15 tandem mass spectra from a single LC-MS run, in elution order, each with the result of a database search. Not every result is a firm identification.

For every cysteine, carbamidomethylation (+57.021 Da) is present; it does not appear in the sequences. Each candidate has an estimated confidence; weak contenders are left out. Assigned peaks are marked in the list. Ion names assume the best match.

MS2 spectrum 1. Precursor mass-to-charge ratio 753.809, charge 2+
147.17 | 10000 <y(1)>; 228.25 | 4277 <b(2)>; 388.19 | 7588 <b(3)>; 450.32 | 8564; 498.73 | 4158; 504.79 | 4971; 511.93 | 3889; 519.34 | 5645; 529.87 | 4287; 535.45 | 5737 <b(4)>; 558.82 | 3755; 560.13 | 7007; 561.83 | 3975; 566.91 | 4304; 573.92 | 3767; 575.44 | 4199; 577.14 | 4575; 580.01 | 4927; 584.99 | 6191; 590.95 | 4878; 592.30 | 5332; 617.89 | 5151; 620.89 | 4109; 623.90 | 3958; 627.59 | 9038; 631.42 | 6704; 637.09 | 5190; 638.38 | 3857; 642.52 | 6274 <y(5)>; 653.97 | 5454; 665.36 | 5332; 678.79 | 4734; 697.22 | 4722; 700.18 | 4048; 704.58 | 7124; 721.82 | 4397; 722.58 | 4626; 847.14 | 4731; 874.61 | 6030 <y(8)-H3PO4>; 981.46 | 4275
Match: LNCM[Oxidation]SDKDNS[Phospho]VK (possible); or LNCM[Oxidation]S[Phospho]DKDNSVK (possible)
The doubt is over which residue is modified.
Protein match: Uncharacterized protein YJL016W (YJL016W, P47072)

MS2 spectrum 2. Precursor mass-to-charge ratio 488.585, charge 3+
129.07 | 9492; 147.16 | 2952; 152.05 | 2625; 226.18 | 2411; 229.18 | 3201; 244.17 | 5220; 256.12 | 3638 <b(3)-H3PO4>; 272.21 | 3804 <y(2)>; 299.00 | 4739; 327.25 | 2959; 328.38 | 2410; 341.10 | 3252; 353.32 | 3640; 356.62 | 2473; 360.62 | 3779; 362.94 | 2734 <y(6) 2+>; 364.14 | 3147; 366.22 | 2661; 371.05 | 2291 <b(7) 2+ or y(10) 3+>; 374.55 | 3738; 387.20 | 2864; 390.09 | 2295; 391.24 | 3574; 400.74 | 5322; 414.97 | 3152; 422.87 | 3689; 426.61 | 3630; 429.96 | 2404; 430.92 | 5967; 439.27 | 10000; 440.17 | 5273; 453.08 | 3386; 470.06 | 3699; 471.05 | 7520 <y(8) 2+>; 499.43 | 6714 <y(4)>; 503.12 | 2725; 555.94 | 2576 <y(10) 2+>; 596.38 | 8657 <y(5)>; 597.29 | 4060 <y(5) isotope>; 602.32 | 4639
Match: S[Phospho]ADIGTDKPVKPR (confident)
Modified residues: phosphorylation on S1 | Bonds covered: 6 of 12 | Protein match: Histone deacetylase complex subunit CTI6 (CTI6, Q08923)

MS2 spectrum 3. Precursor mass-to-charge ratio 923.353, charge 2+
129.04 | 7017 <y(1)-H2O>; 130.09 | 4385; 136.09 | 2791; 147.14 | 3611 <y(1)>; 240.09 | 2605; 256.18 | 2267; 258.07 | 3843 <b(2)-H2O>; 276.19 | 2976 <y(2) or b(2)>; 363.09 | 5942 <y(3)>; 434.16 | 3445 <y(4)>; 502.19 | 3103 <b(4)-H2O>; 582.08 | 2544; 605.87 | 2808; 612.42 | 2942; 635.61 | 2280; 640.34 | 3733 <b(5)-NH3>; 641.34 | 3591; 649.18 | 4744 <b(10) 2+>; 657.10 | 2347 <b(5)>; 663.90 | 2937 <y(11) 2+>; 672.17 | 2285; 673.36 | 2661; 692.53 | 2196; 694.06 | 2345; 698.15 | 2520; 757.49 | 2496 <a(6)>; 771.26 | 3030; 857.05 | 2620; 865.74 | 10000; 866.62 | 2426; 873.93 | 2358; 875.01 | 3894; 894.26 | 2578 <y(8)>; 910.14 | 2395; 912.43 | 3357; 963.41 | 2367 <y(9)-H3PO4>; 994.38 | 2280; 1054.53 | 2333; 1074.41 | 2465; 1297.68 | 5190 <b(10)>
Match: QFEDHQS[Phospho]SEEDASEK (probable); or QFEDHQSS[Phospho]EEDASEK (unlikely)
The doubt is over which residue is modified.
Modified residues: phosphorylation on S7 | Bonds covered: 7 of 14 | Protein match: Nucleoporin NUP159 (NUP159, P40477)

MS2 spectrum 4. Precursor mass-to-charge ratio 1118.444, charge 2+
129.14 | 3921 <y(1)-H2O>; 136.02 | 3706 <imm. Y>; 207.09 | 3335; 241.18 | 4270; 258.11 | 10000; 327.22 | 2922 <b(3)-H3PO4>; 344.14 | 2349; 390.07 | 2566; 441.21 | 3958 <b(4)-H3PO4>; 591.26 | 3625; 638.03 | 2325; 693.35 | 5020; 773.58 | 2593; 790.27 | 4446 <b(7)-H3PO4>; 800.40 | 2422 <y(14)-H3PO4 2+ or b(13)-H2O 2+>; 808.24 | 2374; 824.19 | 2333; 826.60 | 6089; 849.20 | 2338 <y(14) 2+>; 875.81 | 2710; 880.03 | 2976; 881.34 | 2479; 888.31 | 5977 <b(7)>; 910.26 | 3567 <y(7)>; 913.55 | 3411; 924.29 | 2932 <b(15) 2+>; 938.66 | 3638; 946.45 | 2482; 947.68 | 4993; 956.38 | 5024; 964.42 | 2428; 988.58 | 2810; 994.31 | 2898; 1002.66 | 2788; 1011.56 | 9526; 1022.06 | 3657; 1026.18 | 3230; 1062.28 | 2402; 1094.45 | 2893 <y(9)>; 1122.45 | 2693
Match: T[Phospho]RSNPHDSS[Phospho]PSYQDDLEK (unlikely); or T[Phospho]RSNPHDSSPS[Phospho]YQDDLEK (unlikely); or TRS[Phospho]NPHDSSPS[Phospho]YQDDLEK (unlikely); or TRS[Phospho]NPHDSS[Phospho]PSYQDDLEK (unlikely)
The doubt is over which residue is modified.

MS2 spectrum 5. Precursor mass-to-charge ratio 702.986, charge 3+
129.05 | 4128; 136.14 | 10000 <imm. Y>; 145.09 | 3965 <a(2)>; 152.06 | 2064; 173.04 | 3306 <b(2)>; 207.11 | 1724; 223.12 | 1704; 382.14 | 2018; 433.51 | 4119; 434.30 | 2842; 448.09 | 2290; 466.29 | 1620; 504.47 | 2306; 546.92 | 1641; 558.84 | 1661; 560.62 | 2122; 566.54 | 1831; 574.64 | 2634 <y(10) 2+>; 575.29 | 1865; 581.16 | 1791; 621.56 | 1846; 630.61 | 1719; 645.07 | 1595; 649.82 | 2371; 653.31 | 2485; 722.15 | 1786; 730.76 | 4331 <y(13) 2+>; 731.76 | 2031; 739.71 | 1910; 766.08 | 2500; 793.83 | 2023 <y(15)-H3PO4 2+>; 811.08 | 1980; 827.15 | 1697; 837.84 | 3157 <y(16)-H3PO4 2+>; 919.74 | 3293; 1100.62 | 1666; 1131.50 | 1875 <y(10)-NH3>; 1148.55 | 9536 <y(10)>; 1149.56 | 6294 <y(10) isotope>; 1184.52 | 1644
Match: TAYSGS[Phospho]PSKPGNNNSYLNR (likely); or TAYS[Phospho]GSPSKPGNNNSYLNR (unlikely)
The doubt is over which residue is modified.
Protein match: Ras GTPase-activating-like protein IQG1 (IQG1, Q12280)

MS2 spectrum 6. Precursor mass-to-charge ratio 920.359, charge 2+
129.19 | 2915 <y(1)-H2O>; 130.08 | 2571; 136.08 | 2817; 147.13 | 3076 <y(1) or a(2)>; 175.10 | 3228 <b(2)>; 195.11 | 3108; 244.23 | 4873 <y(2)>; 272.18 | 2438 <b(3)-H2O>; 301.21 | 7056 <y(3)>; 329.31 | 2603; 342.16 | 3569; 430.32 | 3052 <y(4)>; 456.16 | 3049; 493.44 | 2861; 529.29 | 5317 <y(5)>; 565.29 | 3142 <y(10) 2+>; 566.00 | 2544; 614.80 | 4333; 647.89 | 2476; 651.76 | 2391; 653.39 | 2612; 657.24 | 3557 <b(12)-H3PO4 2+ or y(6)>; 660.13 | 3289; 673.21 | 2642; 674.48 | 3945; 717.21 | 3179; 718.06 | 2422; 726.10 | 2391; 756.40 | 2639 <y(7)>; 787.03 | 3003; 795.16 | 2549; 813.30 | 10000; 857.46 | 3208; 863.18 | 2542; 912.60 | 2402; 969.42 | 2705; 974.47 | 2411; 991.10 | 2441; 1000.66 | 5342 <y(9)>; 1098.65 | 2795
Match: SSDS[Phospho]S[Phospho]SEDEVKVEGPK (possible); or SS[Phospho]DSS[Phospho]SEDEVKVEGPK (unlikely); or S[Phospho]SDS[Phospho]SSEDEVKVEGPK (unlikely); or S[Phospho]SDSS[Phospho]SEDEVKVEGPK (unlikely)
The doubt is over which residue is modified.

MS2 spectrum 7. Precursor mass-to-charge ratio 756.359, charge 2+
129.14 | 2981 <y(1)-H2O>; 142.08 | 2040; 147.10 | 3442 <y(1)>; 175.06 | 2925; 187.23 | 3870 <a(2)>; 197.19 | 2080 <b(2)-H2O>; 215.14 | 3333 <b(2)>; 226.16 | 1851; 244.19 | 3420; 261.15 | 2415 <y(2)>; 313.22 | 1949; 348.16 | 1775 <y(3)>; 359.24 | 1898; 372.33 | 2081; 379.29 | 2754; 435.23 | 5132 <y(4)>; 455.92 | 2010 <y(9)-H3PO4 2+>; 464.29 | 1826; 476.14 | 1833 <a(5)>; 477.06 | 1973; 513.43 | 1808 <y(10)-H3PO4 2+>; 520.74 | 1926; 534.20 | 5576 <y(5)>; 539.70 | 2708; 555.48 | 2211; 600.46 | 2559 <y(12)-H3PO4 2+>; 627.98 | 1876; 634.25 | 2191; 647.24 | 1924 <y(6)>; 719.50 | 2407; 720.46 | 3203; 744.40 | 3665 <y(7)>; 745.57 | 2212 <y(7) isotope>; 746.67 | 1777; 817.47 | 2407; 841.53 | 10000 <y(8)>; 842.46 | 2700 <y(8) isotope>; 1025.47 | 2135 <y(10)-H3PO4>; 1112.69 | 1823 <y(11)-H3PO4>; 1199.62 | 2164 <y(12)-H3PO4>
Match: ITSSDS[Phospho]PPIVSSNK (probable)
Modified residues: phosphorylation on S6 | Bonds covered: 9 of 13 | Protein match: GTPase-activating protein SAC7 (SAC7, P17121)

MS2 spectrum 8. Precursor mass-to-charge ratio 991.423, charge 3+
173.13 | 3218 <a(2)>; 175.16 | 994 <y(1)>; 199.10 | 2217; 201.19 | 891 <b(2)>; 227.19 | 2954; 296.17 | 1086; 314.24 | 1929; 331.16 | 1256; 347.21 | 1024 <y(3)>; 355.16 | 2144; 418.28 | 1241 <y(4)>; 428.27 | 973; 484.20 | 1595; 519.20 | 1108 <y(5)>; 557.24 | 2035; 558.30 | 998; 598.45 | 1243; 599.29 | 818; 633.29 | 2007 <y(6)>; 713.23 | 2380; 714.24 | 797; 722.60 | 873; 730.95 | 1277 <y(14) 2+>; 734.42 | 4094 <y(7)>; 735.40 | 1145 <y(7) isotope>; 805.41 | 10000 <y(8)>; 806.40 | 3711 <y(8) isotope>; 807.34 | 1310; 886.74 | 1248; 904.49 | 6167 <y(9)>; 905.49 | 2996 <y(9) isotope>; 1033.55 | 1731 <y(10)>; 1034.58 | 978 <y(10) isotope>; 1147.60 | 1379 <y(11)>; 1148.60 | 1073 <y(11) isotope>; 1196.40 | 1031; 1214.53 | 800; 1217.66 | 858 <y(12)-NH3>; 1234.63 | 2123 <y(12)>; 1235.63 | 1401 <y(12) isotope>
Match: TVPEQENDESDTS[Phospho]PESNEVATNTAATR (possible); or TVPEQENDES[Phospho]DTSPESNEVATNTAATR (unlikely); or TVPEQENDESDT[Phospho]SPESNEVATNTAATR (unlikely); or T[Phospho]VPEQENDESDTSPESNEVATNTAATR (unlikely)
The doubt is over which residue is modified.
Protein match: U3 small nucleolar RNA-associated protein 22 (UTP22, P53254)

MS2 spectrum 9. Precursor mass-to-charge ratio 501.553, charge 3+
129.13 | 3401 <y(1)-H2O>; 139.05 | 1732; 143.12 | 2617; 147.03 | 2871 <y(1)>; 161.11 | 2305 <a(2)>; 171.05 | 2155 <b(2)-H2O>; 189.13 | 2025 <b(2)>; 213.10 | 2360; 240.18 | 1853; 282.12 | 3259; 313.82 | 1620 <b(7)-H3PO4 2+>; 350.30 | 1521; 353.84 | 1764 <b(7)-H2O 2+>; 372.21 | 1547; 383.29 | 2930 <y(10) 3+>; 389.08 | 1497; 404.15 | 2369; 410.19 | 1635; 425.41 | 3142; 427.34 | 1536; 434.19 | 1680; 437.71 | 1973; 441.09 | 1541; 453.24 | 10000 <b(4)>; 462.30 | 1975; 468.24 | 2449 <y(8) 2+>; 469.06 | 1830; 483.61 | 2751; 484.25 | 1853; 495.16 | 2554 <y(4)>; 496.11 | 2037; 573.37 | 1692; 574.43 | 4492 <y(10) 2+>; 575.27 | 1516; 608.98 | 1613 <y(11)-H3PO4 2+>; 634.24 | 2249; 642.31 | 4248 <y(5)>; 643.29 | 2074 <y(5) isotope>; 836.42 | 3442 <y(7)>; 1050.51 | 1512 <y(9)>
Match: STS[Phospho]PDVGHFSNFK (probable); or S[Phospho]TSPDVGHFSNFK (unlikely)
The doubt is over which residue is modified.
Modified residues: phosphorylation on S3 | Bonds covered: 8 of 12 | Protein match: DNA damage-responsive transcriptional repressor RPH1 (RPH1, P39956)

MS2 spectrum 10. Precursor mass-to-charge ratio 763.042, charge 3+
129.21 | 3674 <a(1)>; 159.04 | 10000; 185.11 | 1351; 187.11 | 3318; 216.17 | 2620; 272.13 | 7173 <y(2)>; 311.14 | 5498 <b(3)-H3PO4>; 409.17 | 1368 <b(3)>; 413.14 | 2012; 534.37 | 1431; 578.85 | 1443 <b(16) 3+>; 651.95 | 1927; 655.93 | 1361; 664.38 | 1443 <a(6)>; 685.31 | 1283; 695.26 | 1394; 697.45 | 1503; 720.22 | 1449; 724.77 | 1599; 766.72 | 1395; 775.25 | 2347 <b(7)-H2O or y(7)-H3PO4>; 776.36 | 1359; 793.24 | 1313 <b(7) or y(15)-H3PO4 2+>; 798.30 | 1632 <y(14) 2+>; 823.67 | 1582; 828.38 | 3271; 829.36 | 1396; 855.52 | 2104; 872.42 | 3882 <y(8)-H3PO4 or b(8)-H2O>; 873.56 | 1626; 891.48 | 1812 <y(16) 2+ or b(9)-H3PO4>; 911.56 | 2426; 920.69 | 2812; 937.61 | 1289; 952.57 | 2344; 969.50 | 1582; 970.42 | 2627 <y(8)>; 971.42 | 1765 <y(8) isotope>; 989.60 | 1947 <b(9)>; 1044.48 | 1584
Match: RAT[Phospho]PVSTPVISKPSMTTT[Phospho]PR (possible); or RAT[Phospho]PVSTPVISKPSMT[Phospho]TTPR (unlikely); or RAT[Phospho]PVSTPVISKPSMTT[Phospho]TPR (unlikely)
The doubt is over which residue is modified.

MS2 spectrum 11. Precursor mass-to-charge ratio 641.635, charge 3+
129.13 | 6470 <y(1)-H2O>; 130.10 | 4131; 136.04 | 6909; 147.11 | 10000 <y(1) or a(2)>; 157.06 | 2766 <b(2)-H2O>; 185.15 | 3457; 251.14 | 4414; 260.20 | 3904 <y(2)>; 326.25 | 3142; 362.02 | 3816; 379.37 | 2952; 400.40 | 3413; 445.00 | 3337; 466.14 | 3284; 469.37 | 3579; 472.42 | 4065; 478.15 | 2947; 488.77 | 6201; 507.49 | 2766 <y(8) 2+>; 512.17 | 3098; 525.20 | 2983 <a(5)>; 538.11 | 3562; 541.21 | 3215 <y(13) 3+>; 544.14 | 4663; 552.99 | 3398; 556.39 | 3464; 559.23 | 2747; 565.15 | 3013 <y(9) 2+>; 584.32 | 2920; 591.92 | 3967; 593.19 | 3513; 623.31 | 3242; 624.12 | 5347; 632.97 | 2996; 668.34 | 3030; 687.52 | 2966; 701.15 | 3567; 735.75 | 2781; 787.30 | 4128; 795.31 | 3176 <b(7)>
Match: SSQIHIENEST[Phospho]EDILK (possible); or SSQIHIENES[Phospho]TEDILK (possible)
The doubt is over which residue is modified.
Protein match: Spindle pole component 29 (SPC29, P33419)

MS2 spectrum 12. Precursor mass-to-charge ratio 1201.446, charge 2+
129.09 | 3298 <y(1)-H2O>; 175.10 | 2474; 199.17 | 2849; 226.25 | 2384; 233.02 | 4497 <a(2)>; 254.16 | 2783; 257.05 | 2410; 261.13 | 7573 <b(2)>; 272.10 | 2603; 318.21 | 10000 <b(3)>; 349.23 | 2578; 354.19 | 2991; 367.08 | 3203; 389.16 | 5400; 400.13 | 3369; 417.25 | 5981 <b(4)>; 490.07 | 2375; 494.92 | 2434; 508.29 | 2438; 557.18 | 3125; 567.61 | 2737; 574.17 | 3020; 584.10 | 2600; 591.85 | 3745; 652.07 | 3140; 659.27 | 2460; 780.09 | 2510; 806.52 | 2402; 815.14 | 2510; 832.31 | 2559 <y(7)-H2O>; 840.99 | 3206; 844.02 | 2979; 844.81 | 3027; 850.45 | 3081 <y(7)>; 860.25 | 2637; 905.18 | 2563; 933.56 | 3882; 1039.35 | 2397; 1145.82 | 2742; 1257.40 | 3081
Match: M[Oxidation]IGVLNNS[Phospho]SES[Phospho]DEEESNDEK (unlikely); or M[Oxidation]IGVLNNSS[Phospho]ES[Phospho]DEEESNDEK (unlikely); or M[Oxidation]IGVLNNS[Phospho]S[Phospho]ESDEEESNDEK (unlikely); or M[Oxidation]IGVLNNSSES[Phospho]DEEES[Phospho]NDEK (unlikely)
The doubt is over which residue is modified.

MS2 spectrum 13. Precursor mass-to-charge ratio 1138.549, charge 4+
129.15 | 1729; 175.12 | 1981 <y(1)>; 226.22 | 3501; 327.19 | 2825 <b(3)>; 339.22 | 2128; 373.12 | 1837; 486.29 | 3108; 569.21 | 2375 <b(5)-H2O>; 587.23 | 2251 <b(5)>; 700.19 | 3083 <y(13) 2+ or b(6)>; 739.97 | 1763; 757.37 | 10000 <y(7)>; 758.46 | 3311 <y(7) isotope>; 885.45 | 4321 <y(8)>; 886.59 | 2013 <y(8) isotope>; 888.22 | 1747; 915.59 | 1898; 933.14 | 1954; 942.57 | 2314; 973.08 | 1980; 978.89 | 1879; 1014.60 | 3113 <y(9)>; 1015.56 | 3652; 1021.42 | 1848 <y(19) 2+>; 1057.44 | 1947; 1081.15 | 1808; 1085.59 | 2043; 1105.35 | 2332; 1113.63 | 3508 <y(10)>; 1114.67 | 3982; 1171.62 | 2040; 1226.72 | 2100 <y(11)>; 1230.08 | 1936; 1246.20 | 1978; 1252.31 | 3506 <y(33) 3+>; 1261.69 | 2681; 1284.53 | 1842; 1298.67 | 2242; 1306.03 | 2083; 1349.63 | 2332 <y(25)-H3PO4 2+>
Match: TPQLFIPESKEIEEDNS[Phospho]DNDKGVDENETAIVEKPSLVGER (possible); or TPQLFIPES[Phospho]KEIEEDNSDNDKGVDENETAIVEKPSLVGER (possible)
The doubt is over which residue is modified.
Protein match: Transcription factor TFIIIB component B'' (BDP1, P46678)

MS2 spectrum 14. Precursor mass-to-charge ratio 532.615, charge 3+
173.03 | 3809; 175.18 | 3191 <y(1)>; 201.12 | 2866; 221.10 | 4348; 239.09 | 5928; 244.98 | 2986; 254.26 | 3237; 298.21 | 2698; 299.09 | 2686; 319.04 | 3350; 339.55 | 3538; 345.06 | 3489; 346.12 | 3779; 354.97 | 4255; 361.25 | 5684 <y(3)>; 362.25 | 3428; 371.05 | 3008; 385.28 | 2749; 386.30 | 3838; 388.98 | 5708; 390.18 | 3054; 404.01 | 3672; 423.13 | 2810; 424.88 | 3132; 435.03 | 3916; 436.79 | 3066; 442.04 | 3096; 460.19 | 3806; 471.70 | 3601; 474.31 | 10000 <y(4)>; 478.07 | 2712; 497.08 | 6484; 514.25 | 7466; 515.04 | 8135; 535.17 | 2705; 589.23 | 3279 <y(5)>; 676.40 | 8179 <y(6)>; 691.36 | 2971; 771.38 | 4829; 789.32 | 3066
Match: VRPSLS[Phospho]SLSDLVSR (possible); or VRPS[Phospho]LSSLSDLVSR (unlikely); or VRPSLSS[Phospho]LSDLVSR (unlikely)
The doubt is over which residue is modified.
Protein match: Nucleolar protein NET1 (NET1, P47035)

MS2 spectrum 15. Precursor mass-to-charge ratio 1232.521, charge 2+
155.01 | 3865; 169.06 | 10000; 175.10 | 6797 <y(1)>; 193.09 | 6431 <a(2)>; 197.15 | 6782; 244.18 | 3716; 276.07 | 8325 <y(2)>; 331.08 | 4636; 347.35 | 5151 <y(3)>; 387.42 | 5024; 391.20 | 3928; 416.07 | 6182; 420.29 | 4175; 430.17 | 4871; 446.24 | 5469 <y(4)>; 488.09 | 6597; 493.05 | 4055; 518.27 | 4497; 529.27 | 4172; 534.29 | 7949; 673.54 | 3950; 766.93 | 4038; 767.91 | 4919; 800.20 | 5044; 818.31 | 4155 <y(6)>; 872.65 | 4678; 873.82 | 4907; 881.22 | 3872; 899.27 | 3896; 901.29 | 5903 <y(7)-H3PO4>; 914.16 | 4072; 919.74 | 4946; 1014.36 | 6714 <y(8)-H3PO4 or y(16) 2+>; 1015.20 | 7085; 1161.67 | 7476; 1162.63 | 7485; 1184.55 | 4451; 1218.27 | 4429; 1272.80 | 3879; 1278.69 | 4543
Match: GYSENPVENSQFLT[Phospho]EY[Phospho]VATR (possible); or GYSENPVENS[Phospho]QFLTEY[Phospho]VATR (unlikely)
The doubt is over which residue is modified.

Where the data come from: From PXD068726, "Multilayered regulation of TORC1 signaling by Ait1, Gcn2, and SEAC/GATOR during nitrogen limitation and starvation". This one is from Saccharomyces cerevisiae. The study examines how the TORC1 regulators Ait1, Gcn2 and SEAC/GATOR tune TORC1 signalling in budding yeast as cells shift from glutamine to proline medium and then to complete nitrogen starvation. Phosphoproteomics, with total protein measured from the enrichment flow-through, is compared across mutant strains and nitrogen conditions. The peptides come from proteins digested with trypsin. Acquisition instrument: Orbitrap Fusion Lumos. Low-resolution MS/MS; allow 0.5 m/z on fragment masses.